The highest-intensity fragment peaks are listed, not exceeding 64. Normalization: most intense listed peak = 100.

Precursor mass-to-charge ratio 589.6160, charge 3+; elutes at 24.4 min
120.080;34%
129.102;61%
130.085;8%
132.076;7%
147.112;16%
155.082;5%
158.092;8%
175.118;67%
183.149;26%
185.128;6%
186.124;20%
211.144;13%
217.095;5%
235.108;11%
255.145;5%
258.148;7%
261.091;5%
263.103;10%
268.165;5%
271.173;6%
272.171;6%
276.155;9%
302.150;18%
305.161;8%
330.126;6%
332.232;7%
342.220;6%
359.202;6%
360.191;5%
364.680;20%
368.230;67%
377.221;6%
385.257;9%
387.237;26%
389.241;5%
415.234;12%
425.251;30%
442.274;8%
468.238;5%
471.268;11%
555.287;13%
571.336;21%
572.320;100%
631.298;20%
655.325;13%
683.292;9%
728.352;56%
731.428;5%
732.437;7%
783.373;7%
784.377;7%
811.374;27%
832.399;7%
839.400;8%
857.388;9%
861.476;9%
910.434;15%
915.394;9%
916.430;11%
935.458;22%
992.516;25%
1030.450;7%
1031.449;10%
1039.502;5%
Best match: KPGPGMN[Deamidated]GAVEPC[Carbamidomethyl]AQPR [likely, 80%]; or none of these [unlikely, 20%]
Peak labels: 158.092 = y(1)-NH3 | 175.118 = y(1) | 255.145 = y(2)-NH3 | 272.171 = y(2) | 364.680 = y(6)²⁺ | 471.268 = y(4) | 631.298 = y(5) | 728.352 = y(6) | 811.374 = b(9) | 857.388 = y(7) | 910.434 = b(10) | 1039.502 = b(11)

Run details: Organism(s): Mus musculus. The sample: material: liver; extract: carbamyl-lysine peptide immunoenrichment. Digestion protease: trypsin. Spectra from Orbitrap Fusion Lumos, fragmentation method HCD.